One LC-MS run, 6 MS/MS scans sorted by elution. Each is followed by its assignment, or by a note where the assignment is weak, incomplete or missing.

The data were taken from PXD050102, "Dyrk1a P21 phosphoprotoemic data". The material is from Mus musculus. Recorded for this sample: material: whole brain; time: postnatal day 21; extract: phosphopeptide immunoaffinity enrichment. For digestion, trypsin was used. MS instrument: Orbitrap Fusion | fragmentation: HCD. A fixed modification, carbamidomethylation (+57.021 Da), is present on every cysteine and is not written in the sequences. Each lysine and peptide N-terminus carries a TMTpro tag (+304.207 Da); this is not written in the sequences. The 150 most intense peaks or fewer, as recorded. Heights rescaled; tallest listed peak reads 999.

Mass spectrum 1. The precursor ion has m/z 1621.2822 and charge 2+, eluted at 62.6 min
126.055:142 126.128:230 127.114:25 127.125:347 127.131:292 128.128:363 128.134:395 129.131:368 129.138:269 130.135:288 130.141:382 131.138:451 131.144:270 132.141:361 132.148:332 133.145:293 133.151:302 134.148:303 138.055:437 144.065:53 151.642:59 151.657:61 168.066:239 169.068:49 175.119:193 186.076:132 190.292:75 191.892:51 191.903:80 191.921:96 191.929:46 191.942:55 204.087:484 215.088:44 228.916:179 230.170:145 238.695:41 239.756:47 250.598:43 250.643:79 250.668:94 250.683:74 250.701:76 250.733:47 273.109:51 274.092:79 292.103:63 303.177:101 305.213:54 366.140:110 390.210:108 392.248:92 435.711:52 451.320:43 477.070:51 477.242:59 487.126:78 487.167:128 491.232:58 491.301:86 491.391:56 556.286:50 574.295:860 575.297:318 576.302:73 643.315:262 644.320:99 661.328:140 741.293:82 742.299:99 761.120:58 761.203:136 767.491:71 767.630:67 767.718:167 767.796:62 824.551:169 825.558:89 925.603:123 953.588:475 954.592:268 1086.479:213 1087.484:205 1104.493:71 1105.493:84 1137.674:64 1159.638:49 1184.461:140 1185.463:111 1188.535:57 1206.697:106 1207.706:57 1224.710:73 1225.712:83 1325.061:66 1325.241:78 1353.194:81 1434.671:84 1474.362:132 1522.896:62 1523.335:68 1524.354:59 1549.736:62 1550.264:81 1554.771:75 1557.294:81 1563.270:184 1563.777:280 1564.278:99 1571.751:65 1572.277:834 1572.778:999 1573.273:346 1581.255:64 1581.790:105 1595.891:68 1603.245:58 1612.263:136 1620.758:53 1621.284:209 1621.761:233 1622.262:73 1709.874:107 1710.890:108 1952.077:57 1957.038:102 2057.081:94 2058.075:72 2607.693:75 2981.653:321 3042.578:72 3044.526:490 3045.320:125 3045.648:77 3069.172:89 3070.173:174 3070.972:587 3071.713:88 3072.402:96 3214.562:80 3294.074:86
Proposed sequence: SKEPSSPGTDDVFTPGSSDS[+79.9663]PSSQR picked at isotope +1
ID confidence: 90%
Fragment ions: 126.128 -> tag reporter, 127.125 -> tag reporter, 127.131 -> tag reporter, 128.128 -> tag reporter, 128.134 -> tag reporter, 129.131 -> tag reporter, 129.138 -> tag reporter, 130.135 -> tag reporter, 130.141 -> tag reporter, 131.138 -> tag reporter, 131.144 -> tag reporter, 132.141 -> tag reporter, 132.148 -> tag reporter, 133.145 -> tag reporter, 133.151 -> tag reporter, 134.148 -> tag reporter, 175.119 -> y1, 303.177 -> y2, 305.213 -> whole tag, 390.210 -> y3, 392.248 -> b1, 477.242 -> y4, 556.286 -> y5-H2O, 574.295 -> y5, 575.297 -> y5 M+1, 576.302 -> y5 M+2, 643.315 -> y6-H3PO4, 644.320 -> y6-H3PO4 M+1, 741.293 -> y6, 742.299 -> y6 M+1, 824.551 -> b2, 825.558 -> b2 M+1, 925.603 -> a3, 953.588 -> b3, 954.592 -> b3 M+1, 1086.479 -> y11-H3PO4, 1087.484 -> y11-H3PO4 M+1, 1137.674 -> b5, 1184.461 -> y11, 1185.463 -> y11 M+1, 1206.697 -> b6-H2O, 1207.706 -> b6-H2O M+1, 1224.710 -> b6, 1225.712 -> b6 M+1, 1612.263 -> precursor-NH3(2+), 1620.758 -> precursor(2+), 1709.874 -> b11, 1710.890 -> b11 M+1, 2057.081 -> b14, 2058.075 -> b14 M+1

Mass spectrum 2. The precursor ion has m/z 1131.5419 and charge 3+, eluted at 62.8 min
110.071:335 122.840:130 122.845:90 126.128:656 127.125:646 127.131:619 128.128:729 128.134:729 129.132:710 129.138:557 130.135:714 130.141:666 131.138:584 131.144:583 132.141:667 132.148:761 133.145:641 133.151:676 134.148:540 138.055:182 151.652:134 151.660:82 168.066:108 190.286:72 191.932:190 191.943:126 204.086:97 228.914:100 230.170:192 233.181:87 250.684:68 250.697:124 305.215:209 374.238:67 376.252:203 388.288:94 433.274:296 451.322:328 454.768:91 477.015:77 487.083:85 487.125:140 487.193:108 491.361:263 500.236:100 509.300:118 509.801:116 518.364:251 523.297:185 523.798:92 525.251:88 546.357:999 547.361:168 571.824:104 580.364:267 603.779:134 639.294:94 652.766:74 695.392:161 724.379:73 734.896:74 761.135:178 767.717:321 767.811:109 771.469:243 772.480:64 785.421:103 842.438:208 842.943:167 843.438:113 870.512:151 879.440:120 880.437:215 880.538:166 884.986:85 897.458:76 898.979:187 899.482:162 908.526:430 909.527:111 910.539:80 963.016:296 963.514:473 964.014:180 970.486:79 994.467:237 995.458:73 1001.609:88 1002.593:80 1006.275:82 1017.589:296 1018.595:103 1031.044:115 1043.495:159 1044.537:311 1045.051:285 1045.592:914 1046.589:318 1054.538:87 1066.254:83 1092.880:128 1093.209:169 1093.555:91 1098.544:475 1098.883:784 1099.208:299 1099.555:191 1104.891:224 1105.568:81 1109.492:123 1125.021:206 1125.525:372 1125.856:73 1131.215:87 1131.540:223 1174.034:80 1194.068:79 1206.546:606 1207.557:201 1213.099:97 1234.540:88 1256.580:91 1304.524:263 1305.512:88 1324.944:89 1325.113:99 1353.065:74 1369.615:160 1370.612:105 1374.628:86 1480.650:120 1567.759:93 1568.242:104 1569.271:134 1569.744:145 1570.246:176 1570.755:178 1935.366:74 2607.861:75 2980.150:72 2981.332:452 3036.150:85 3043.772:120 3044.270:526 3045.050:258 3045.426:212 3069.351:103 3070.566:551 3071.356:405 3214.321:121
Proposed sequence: AGIPQHHPPMAQNLQYPDDS[+79.9663]DDEK picked at isotope +1
ID confidence: 99%
Fragment ions: 110.071 -> immonium H, 126.128 -> tag reporter, 127.125 -> tag reporter, 127.131 -> tag reporter, 128.128 -> tag reporter, 128.134 -> tag reporter, 129.132 -> tag reporter, 129.138 -> tag reporter, 130.135 -> tag reporter, 130.141 -> tag reporter, 131.138 -> tag reporter, 131.144 -> tag reporter, 132.141 -> tag reporter, 132.148 -> tag reporter, 133.145 -> tag reporter, 133.151 -> tag reporter, 134.148 -> tag reporter, 305.215 -> whole tag, 376.252 -> b1, 433.274 -> b2, 451.322 -> y1, 454.768 -> b6(2+), 500.236 -> int PQHH, 518.364 -> a3, 523.297 -> b7(2+), 523.798 -> b7(2+) M+1, 525.251 -> int PPMAQ, 546.357 -> b3, 547.361 -> b3 M+1, 571.824 -> b8(2+), 580.364 -> y2, 603.779 -> y8-H3PO4(2+), 639.294 -> int PPMAQN, 652.766 -> y8(2+), 695.392 -> y3, 771.469 -> b5, 785.421 -> b12(2+), 842.438 -> b13(2+), 842.943 -> b13(2+) M+1, 843.438 -> b13(2+) M+2, 879.440 -> y5-H3PO4, 880.437 -> y5-H3PO4 M+1, 880.538 -> a6, 898.979 -> b14(2+), 899.482 -> b14(2+) M+1, 908.526 -> b6, 909.527 -> b6 M+1, 963.016 -> b15(2+), 963.514 -> b15(2+) M+1, 964.014 -> b15(2+) M+2, 994.467 -> y6-H3PO4, 1017.589 -> a7, 1018.595 -> a7 M+1, 1044.537 -> b16(2+), 1045.592 -> b7, 1046.589 -> b7 M+1, 1098.544 -> precursor-H3PO4(3+), 1098.883 -> precursor-H3PO4(3+) M+1, 1109.492 -> y7-H3PO4, 1125.021 -> y17-H3PO4(2+), 1125.525 -> precursor-NH3(3+), 1125.856 -> precursor-NH3(3+) M+1, 1206.546 -> y8-H3PO4, 1207.557 -> y8-H3PO4 M+1, 1304.524 -> y8, 1369.615 -> y9-H3PO4, 1370.612 -> y9-H3PO4 M+1, 1374.628 -> y21-H3PO4(2+)

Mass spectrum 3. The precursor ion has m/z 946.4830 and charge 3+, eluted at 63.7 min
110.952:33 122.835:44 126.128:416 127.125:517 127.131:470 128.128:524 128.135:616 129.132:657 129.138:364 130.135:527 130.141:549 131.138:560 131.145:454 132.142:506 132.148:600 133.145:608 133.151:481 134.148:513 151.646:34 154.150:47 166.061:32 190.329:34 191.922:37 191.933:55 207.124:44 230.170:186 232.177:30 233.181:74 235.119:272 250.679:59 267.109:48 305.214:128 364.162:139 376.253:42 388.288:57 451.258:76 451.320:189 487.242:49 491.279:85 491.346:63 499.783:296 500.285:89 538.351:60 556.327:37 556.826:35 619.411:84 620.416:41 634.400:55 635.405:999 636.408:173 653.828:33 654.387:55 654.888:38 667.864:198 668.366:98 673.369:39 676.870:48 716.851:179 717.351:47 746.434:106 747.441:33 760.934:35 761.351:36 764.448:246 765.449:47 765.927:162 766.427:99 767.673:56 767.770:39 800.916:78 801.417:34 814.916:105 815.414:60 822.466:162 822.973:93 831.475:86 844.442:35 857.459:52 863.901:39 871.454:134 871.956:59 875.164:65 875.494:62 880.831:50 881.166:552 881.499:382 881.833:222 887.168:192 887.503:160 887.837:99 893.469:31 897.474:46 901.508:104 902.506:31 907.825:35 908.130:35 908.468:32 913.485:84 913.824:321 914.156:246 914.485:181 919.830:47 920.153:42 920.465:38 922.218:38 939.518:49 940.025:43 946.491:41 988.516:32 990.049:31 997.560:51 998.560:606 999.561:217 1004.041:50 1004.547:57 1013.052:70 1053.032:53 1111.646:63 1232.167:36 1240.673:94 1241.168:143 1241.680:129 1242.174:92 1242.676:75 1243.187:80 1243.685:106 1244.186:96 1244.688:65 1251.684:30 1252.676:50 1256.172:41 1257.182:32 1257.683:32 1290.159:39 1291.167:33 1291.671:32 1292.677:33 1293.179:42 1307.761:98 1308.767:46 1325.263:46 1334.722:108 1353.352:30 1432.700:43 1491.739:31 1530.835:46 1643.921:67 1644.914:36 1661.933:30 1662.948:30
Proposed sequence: AN[+0.9840]S[+79.9663]KS[+79.9663]EGSPVLPHEPSK
ID confidence: 90%
Fragment ions: 126.128 -> tag reporter, 127.125 -> tag reporter, 127.131 -> tag reporter, 128.128 -> tag reporter, 128.135 -> tag reporter, 129.132 -> tag reporter, 129.138 -> tag reporter, 130.135 -> tag reporter, 130.141 -> tag reporter, 131.138 -> tag reporter, 131.145 -> tag reporter, 132.142 -> tag reporter, 132.148 -> tag reporter, 133.145 -> tag reporter, 133.151 -> tag reporter, 134.148 -> tag reporter, 207.124 -> int PH-CO, 235.119 -> int PH, 267.109 -> int HE, 305.214 -> whole tag, 364.162 -> int PHE, 376.253 -> b1, 451.258 -> y5(2+), 451.320 -> y1, 491.279 -> b2, 499.783 -> y6(2+), 500.285 -> y6(2+) M+1, 538.351 -> y2, 556.327 -> y7(2+), 556.826 -> y7(2+) M+1, 635.405 -> y3, 636.408 -> y3 M+1, 654.387 -> y9(2+), 654.888 -> y9(2+) M+1, 673.369 -> int PVLPHE, 716.851 -> b8-H3PO4(2+), 717.351 -> b8-H3PO4(2+) M+1, 746.434 -> y4-H2O, 747.441 -> y4-H2O M+1, 764.448 -> y4, 765.449 -> y4 M+1, 814.916 -> b10-H3PO4(2+), 815.414 -> b10-H3PO4(2+) M+1, 863.901 -> b10(2+), 871.454 -> b11-H3PO4(2+), 871.956 -> b11-H3PO4(2+) M+1, 901.508 -> y5, 902.506 -> y5 M+1, 913.824 -> precursor-H3PO4(3+), 914.156 -> precursor-H3PO4(3+) M+1, 914.485 -> precursor-H3PO4(3+) M+2, 988.516 -> b13-H3PO4(2+), 998.560 -> y6, 999.561 -> y6 M+1, 1053.032 -> b14-H3PO4(2+), 1111.646 -> y7, 1307.761 -> y9, 1308.767 -> y9 M+1, 1432.700 -> b8-H3PO4

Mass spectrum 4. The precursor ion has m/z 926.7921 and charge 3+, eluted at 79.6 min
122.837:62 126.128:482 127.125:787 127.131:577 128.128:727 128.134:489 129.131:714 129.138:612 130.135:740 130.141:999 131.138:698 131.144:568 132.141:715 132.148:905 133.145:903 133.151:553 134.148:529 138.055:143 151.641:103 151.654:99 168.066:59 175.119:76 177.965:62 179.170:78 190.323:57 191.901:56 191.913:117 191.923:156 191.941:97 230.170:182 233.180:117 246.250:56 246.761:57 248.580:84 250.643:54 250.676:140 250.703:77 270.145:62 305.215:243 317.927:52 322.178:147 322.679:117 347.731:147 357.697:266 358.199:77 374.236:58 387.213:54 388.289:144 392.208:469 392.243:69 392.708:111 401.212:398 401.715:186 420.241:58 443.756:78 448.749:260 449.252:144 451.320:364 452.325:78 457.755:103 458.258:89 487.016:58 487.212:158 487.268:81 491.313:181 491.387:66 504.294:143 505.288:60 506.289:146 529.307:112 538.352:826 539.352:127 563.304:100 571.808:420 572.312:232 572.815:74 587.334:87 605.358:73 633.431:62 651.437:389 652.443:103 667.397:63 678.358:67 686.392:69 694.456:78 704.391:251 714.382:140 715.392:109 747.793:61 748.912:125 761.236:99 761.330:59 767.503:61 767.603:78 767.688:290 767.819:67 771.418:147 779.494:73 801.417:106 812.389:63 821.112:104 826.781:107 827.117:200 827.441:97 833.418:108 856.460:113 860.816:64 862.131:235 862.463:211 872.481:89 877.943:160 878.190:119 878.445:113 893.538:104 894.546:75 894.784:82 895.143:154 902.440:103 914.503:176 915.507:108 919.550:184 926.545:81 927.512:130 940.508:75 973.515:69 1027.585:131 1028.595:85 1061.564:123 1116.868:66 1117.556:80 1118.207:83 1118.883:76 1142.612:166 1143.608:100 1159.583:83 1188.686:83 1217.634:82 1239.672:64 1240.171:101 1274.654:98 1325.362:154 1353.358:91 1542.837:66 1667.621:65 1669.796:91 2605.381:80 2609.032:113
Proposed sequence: SHNASIIDMGEES[+79.9663]ENQLSK picked at isotope +1
ID confidence: 99%
Fragment ions: 126.128 -> tag reporter, 127.125 -> tag reporter, 127.131 -> tag reporter, 128.128 -> tag reporter, 128.134 -> tag reporter, 129.131 -> tag reporter, 129.138 -> tag reporter, 130.135 -> tag reporter, 130.141 -> tag reporter, 131.138 -> tag reporter, 131.144 -> tag reporter, 132.141 -> tag reporter, 132.148 -> tag reporter, 133.145 -> tag reporter, 133.151 -> tag reporter, 134.148 -> tag reporter, 305.215 -> whole tag, 322.178 -> b3(2+), 322.679 -> b3(2+) M+1, 357.697 -> b4(2+), 358.199 -> b4(2+) M+1, 392.208 -> b5-H2O(2+), 392.243 -> b1, 392.708 -> b5-H2O(2+) M+1, 401.212 -> b5(2+), 401.715 -> b5(2+) M+1, 448.749 -> b6-H2O(2+), 449.252 -> b6-H2O(2+) M+1, 451.320 -> y1, 452.325 -> y1 M+1, 457.755 -> b6(2+), 458.258 -> b6(2+) M+1, 505.288 -> b7-H2O(2+), 529.307 -> b2, 538.352 -> y2, 539.352 -> y2 M+1, 571.808 -> b8(2+), 572.312 -> b8(2+) M+1, 572.815 -> b8(2+) M+2, 633.431 -> y3-H2O, 651.437 -> y3, 652.443 -> y3 M+1, 686.392 -> a4, 714.382 -> b4, 715.392 -> b4 M+1, 779.494 -> y4, 801.417 -> b5, 893.538 -> y5, 894.546 -> y5 M+1, 914.503 -> b6, 915.507 -> b6 M+1, 1027.585 -> b7, 1028.595 -> b7 M+1, 1142.612 -> b8, 1143.608 -> b8 M+1

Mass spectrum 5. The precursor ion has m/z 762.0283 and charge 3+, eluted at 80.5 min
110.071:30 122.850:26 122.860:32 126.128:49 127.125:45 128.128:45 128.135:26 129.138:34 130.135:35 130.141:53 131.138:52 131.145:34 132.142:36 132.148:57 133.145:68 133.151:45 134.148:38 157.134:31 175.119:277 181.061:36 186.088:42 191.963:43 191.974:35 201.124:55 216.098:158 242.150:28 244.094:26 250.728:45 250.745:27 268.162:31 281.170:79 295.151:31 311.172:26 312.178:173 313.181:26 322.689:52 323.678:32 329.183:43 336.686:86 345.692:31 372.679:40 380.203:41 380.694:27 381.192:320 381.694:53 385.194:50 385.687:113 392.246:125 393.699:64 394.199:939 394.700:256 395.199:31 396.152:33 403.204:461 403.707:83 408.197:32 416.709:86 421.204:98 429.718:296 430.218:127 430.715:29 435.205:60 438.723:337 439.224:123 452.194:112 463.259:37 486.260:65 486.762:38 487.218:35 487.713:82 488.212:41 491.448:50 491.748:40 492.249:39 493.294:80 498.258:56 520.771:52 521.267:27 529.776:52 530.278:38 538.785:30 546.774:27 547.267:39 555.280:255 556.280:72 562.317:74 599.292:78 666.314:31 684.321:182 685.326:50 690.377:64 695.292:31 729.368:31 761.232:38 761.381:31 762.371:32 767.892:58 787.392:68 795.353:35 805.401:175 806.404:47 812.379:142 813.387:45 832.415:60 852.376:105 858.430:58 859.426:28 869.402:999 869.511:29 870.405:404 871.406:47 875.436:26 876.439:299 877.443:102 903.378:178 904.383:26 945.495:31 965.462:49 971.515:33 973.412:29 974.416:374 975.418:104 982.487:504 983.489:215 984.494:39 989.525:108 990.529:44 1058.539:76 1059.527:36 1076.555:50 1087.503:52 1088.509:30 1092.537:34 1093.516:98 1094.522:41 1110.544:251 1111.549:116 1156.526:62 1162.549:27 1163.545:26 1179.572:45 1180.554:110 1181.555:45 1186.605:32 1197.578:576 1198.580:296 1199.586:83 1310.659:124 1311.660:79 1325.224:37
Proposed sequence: STS[+79.9663]QDALSQLGQEGWHR
ID confidence: 98%
Cleavage: one end was not made by the enzyme
Fragment ions: 110.071 -> immonium H, 126.128 -> tag reporter, 127.125 -> tag reporter, 128.128 -> tag reporter, 128.135 -> tag reporter, 129.138 -> tag reporter, 130.135 -> tag reporter, 130.141 -> tag reporter, 131.138 -> tag reporter, 131.145 -> tag reporter, 132.142 -> tag reporter, 132.148 -> tag reporter, 133.145 -> tag reporter, 133.151 -> tag reporter, 134.148 -> tag reporter, 175.119 -> y1, 186.088 -> int GQ, 201.124 -> int LS, 216.098 -> int SQ, 242.150 -> int QL, 244.094 -> int QD, 295.151 -> y2-NH3, 311.172 -> int LSQ-H2O, 312.178 -> y2, 313.181 -> y2 M+1, 329.183 -> int LSQ, 392.246 -> b1, 435.205 -> y7(2+), 491.748 -> y8(2+), 492.249 -> y8(2+) M+1, 493.294 -> b2, 498.258 -> y3, 546.774 -> y9-H2O(2+), 547.267 -> y9-NH3(2+), 555.280 -> y4, 556.280 -> y4 M+1, 562.317 -> b3-H3PO4, 599.292 -> y10(2+), 666.314 -> y5-H2O, 684.321 -> y5, 685.326 -> y5 M+1, 690.377 -> b4-H3PO4, 729.368 -> precursor-H3PO4(3+), 795.353 -> y6-NH3, 805.401 -> b5-H3PO4, 806.404 -> b5-H3PO4 M+1, 812.379 -> y6, 813.387 -> y6 M+1, 852.376 -> y7-NH3, 869.402 -> y7, 870.405 -> y7 M+1, 871.406 -> y7 M+2, 876.439 -> b6-H3PO4, 877.443 -> b6-H3PO4 M+1, 903.378 -> b5, 904.383 -> b5 M+1, 965.462 -> y8-NH3, 974.416 -> b6, 975.418 -> b6 M+1, 982.487 -> y8, 983.489 -> y8 M+1, 984.494 -> y8 M+2, 989.525 -> b7-H3PO4, 990.529 -> b7-H3PO4 M+1, 1076.555 -> b8-H3PO4, 1087.503 -> b7, 1088.509 -> b7 M+1, 1092.537 -> y9-H2O, 1093.516 -> y9-NH3, 1094.522 -> y9-NH3 M+1, 1110.544 -> y9, 1111.549 -> y9 M+1, 1156.526 -> b8-H2O, 1179.572 -> y10-H2O, 1180.554 -> y10-NH3, 1181.555 -> y10-NH3 M+1, 1197.578 -> y10, 1198.580 -> y10 M+1, 1199.586 -> y10 M+2, 1310.659 -> y11, 1311.660 -> y11 M+1

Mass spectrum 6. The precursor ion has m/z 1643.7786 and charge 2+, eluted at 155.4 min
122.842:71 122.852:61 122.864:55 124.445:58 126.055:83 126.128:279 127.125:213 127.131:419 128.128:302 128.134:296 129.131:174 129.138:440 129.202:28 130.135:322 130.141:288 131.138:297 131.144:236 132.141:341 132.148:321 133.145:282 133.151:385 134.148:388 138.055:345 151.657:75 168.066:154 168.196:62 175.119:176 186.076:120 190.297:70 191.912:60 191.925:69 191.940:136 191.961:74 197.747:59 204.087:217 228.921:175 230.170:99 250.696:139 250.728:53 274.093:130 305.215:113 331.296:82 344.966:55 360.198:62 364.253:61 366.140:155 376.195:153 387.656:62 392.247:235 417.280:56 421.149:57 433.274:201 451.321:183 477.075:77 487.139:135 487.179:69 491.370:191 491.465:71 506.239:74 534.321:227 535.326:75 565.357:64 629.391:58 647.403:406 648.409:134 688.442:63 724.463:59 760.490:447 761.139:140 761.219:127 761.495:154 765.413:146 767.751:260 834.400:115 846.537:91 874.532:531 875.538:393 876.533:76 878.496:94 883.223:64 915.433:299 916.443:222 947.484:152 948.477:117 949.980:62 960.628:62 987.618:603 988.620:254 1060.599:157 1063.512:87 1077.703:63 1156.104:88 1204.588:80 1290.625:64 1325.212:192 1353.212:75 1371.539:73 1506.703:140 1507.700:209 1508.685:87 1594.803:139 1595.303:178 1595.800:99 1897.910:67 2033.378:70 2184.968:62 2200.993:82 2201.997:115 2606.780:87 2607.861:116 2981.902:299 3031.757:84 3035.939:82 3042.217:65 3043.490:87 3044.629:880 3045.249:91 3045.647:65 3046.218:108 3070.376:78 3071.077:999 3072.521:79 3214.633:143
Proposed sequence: QTLINIPALNDS[+79.9663]DSEVEDISEIESNR picked at isotope +1
ID confidence: 75%
Lower-ranked matches: QTLINIPALN[+0.9840]DS[+79.9663]DSEVEDISEIESNR (confidence 10%)
Deamidation and a 13C precursor both add about 1 Da.
Fragment ions, taking the likeliest candidate: 126.128 -> tag reporter, 127.125 -> tag reporter, 127.131 -> tag reporter, 128.128 -> tag reporter, 128.134 -> tag reporter, 129.131 -> tag reporter, 129.138 -> tag reporter, 130.135 -> tag reporter, 130.141 -> tag reporter, 131.138 -> tag reporter, 131.144 -> tag reporter, 132.141 -> tag reporter, 132.148 -> tag reporter, 133.145 -> tag reporter, 133.151 -> tag reporter, 134.148 -> tag reporter, 175.119 -> y1, 305.215 -> whole tag, 376.195 -> y3, 433.274 -> b1, 534.321 -> b2, 535.326 -> b2 M+1, 629.391 -> b3-H2O, 647.403 -> b3, 648.409 -> b3 M+1, 760.490 -> b4, 761.495 -> b4 M+1, 834.400 -> y7, 846.537 -> a5, 874.532 -> b5, 875.538 -> b5 M+1, 947.484 -> y8, 987.618 -> b6, 988.620 -> b6 M+1, 1290.625 -> y11, 1506.703 -> y13, 1507.700 -> y13 M+1, 2200.993 -> y20-H3PO4, 2201.997 -> y20-H3PO4 M+1